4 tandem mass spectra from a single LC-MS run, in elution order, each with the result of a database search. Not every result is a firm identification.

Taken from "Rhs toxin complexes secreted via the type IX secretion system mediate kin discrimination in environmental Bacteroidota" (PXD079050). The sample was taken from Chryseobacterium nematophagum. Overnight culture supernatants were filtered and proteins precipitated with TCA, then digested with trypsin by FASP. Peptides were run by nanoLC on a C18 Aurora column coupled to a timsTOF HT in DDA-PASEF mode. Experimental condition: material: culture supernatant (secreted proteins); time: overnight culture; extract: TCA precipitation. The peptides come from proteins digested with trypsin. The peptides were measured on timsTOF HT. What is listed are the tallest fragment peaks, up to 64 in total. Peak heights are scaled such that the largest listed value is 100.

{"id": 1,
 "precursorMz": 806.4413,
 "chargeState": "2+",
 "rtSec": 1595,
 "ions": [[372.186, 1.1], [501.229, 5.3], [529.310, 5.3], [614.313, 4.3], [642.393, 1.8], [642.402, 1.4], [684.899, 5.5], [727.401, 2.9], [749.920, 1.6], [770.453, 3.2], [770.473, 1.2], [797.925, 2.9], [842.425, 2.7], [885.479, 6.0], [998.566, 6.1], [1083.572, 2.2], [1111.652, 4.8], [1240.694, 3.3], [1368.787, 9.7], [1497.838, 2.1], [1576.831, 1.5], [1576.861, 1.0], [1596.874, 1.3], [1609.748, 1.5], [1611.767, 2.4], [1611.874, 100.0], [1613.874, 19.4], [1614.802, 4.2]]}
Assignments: y4 = 529.310 | y5 = 642.393 | y6 = 770.453 | y7 = 885.479 | y8 = 998.566 | y9 = 1111.652 | y10 = 1240.694 | y11 = 1368.787 | y11^2+ = 684.899 | y12 = 1497.838 | b3 = 372.186 | b4 = 501.229 | b5 = 614.313 | b6 = 727.401 | b7 = 842.425 | b9 = 1083.572 | p-NH3^2+ = 797.925 | p = 1611.874
Candidate peptides:
  NQ[+0.9840]KEIIDQIPEKR [medium, 80%]
  N[+0.9840]QKEIIDQIPEKR [very low, 15%]
The site of the modification is ambiguous.

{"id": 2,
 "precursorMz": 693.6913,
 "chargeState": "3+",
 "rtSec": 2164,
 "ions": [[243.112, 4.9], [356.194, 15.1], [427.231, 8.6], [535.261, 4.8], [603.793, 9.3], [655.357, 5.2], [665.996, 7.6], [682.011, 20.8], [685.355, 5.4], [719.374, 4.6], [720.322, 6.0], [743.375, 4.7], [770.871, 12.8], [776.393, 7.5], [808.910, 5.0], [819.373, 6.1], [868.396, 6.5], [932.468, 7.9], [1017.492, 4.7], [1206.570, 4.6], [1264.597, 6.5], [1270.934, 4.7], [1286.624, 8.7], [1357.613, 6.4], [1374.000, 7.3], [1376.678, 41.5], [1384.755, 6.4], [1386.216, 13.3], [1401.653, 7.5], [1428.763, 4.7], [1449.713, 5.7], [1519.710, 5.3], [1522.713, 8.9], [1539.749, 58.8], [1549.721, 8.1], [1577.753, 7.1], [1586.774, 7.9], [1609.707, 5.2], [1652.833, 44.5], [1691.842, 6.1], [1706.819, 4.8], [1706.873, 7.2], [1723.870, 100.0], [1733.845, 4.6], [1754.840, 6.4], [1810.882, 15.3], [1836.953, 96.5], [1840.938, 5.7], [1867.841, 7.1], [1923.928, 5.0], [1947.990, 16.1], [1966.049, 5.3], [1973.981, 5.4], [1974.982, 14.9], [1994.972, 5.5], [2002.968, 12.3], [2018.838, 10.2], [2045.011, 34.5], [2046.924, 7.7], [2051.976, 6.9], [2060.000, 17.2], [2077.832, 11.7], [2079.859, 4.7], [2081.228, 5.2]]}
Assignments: y7 = 819.373 | y8 = 932.468 | y9^2+ = 535.261 | y10 = 1206.570 | y10^2+ = 603.793 | y12 = 1376.678 | y13 = 1539.749 | y14 = 1652.833 | y15 = 1723.870 | y16 = 1836.953 | b2 = 243.112 | b3 = 356.194 | b4 = 427.231 | y13-NH3 = 1522.713 | y17-NH3 = 1947.990 | b7-NH3 = 743.375
Candidate peptides:
  NQLAIYGIHHLGDEEIQ[+0.9840]K [fairly high, 90%]

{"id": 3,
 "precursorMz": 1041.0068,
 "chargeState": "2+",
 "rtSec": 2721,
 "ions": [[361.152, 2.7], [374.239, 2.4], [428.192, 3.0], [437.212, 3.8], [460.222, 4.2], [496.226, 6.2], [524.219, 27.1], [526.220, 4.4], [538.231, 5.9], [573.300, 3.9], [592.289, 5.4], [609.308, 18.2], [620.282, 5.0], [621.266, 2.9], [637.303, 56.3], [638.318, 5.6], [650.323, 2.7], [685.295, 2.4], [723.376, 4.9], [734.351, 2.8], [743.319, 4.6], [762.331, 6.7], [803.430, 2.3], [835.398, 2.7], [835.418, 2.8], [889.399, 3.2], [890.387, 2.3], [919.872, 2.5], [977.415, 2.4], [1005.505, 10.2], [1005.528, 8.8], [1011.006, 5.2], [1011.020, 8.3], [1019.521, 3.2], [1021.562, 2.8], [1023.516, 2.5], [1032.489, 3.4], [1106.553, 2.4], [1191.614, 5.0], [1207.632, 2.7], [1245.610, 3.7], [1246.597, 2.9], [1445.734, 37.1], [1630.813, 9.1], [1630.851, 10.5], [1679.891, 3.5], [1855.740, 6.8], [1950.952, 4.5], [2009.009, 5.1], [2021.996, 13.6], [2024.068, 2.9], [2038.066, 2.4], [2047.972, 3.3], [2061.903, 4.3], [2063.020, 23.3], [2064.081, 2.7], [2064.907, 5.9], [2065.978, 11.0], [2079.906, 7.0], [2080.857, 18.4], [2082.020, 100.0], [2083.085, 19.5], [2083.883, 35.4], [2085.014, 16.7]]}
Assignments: y3 = 437.212 | y5 = 650.323 | y7 = 835.398 | y9 = 1005.505 | y11 = 1191.614 | y15 = 1630.813 | b7 = 762.331 | b8 = 890.387 | b9 = 977.415 | b12 = 1246.597 | p-NH3^2+ = 1032.489
Candidate peptides:
  FSESPN[+0.9840]VQSVGINANVFDR [medium, 70%]
  anything else [very low, 30%]

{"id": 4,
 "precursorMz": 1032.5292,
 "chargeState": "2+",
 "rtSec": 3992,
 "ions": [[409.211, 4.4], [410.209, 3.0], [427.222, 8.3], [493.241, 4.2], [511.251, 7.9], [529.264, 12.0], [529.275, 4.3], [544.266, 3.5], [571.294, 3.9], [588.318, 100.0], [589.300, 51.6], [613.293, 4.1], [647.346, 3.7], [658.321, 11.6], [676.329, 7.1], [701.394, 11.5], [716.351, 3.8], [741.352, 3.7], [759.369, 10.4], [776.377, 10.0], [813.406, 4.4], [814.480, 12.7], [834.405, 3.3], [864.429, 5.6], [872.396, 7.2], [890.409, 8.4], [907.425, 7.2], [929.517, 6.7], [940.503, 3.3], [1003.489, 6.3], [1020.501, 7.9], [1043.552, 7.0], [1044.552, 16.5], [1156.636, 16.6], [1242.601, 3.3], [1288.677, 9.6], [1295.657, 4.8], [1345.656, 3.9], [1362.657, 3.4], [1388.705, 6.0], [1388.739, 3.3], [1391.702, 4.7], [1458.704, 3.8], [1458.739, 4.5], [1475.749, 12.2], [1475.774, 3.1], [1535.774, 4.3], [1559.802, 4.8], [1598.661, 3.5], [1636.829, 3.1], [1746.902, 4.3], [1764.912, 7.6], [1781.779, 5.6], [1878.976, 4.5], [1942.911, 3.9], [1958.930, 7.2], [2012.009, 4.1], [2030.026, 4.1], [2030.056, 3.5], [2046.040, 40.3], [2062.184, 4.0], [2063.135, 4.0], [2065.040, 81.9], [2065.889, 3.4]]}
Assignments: y5 = 588.318 | y6 = 701.394 | y7 = 814.480 | y8 = 929.517 | y9 = 1043.552 | y10 = 1156.636 | y12 = 1388.739 | y13 = 1535.774 | y14 = 1636.829 | y15 = 1764.912 | b4 = 427.222 | b7 = 776.377 | b8 = 907.425 | b9 = 1020.501 | b12 = 1362.657 | b13 = 1475.749 | y5-NH3 = 571.294 | y15-H2O = 1746.902 | b4-H2O = 409.211 | b4-NH3 = 410.209 | b5-NH3 = 511.251 | b6-NH3 = 658.321 | b7-NH3 = 759.369 | b8-NH3 = 890.409 | b9-NH3 = 1003.489 | b12-NH3 = 1345.656 | b13-NH3 = 1458.739 | int(FTMI) = 493.241 | y9 iso1 = 1044.552
Candidate peptides:
  QGLQTFTMINDLIPNMVK with an M+1 precursor [fairly high, 90%]